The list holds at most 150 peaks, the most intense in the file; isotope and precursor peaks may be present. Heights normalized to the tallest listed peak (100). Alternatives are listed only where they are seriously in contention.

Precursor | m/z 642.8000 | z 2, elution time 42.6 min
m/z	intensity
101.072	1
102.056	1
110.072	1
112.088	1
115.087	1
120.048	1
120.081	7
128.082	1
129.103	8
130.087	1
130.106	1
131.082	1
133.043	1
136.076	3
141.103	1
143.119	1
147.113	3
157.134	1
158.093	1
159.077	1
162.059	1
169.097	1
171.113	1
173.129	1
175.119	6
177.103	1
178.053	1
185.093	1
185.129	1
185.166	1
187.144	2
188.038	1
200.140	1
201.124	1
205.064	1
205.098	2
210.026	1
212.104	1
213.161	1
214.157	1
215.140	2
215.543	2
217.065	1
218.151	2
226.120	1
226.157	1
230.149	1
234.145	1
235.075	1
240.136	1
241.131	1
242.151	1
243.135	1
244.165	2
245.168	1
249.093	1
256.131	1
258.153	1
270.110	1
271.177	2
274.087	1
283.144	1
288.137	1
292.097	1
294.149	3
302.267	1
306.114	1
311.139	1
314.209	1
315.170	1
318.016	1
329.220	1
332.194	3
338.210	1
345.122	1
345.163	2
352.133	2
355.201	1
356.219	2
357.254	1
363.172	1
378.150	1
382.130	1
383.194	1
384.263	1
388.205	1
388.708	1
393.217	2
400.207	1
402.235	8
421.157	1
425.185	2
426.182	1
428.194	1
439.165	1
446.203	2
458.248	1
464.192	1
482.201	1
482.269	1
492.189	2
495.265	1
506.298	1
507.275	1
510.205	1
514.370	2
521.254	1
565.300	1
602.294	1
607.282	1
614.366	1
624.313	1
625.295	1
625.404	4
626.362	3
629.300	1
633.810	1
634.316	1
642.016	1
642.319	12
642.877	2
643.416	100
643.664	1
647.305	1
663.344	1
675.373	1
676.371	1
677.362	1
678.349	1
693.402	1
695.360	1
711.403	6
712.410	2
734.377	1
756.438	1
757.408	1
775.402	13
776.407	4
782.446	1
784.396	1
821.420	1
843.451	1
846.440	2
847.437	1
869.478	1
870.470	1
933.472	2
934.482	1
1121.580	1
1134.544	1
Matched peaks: 120.08 = immonium F, 129.10 = y1-H2O, 130.09 = y1-NH3, 130.11 = y1-H2O iso1, 147.11 = y1, 177.10 = a2, 205.10 = b2, 226.12 = internal APG, 230.15 = y2-CH4SO, 256.13 = internal SAP, 270.11 = internal PGD, 274.09 = internal GM[+15.9949]S-H2O, 288.14 = b3-CH4SO, 292.10 = internal GM[+15.9949]S, 294.15 = y2, 306.11 = internal M[+15.9949]SA, 329.22 = y3-CH4SO, 352.13 = b3, 383.19 = internal PGDI, 388.21 = y7++, 388.71 = y7++ iso1, 393.22 = y3, 421.16 = b4-H2O, 439.17 = b4, 446.20 = b5-CH4SO, 492.19 = b5-H2O, 506.30 = y4, 510.21 = b5, 629.30 = internal PGDIVM[+15.9949], 678.35 = y6, 711.40 = y7-CH4SO, 712.41 = y7-CH4SO iso1, 775.40 = y7, 776.41 = y7 iso1, 782.45 = y8-CH4SO, 846.44 = y8, 847.44 = y8 iso1, 869.48 = y9-CH4SO, 933.47 = y9, 934.48 = y9 iso1
Sequence: FGM[+15.9949]SAPGDIVM[+15.9949]K (0.99)
Mods: oxidation on M3 and oxidation on M11 | Mass error: -2.8 ppm | Explained intensity: 25% | Bond coverage: 9 of 11 | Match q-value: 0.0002 | Precursor neutral mass: 1283.585 Da | Stretches of unproven order: F1-G2, G7-D8

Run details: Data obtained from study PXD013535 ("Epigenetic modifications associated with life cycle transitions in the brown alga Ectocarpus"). Biological source: Ectocarpus siliculosus. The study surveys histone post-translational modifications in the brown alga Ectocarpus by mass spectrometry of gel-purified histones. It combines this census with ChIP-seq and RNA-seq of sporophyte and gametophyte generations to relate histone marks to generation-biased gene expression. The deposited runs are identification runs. Recorded for this sample: strain: Ec32; material: histones from isolated nuclei; extract: acid-extracted histones, SDS-PAGE gel band, protease digest. The proteins underwent trypsin digestion. Mass spectrometer: Q Exactive HF-X. Fragmentation method: HCD.